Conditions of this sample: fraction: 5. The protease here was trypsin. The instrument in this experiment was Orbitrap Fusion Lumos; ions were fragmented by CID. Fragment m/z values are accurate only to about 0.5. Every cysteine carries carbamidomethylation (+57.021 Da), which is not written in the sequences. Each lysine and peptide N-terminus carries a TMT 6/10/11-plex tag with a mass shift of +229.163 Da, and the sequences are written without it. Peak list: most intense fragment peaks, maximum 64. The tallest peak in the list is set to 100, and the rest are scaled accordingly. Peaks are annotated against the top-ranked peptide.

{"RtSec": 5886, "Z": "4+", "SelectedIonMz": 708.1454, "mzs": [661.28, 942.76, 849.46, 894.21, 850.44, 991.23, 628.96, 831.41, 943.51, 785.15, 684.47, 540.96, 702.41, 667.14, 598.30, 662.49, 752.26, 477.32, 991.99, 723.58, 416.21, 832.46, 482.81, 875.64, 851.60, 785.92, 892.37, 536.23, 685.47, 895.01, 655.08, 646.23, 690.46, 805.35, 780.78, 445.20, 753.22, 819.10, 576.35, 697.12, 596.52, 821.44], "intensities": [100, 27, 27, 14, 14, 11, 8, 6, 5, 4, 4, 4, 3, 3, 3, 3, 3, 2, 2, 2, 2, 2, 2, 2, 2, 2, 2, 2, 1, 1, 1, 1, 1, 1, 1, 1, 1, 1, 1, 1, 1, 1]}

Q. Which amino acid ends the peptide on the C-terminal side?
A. Lysine, symbol K.

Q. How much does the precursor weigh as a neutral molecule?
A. 2828.552 Da. Working: subtract the proton mass 1.00728 from the m/z, then multiply by 4.

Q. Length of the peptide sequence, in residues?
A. The peptide has 18 residues.

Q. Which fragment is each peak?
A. y2+ 477.32, y5++ 540.96, y6++ 598.30, y7++ 667.14, y11++ 894.21, y12++ 942.76, y12+++ 628.96, y13++ 991.23, y13+++ 661.28, b4+ 702.41, b5+ 849.46, b5-H2O+ 831.41, b5-H2O+ 13C 832.46, b5+ 13C 850.44

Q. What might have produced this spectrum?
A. ELETFPPPEDLHDKFVTK [confident, 99%]

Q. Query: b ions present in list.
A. b4 and b5.

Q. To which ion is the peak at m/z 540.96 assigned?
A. The signal at m/z 540.96 corresponds to y5++, namely the last 5 residues (KFVTK), charge 2+.

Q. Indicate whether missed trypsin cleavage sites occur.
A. 1, on the C-terminal side of K14.

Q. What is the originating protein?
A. Protein diaphanous homolog 3 (DIAPH3, Q9NSV4), residues 935 to 952.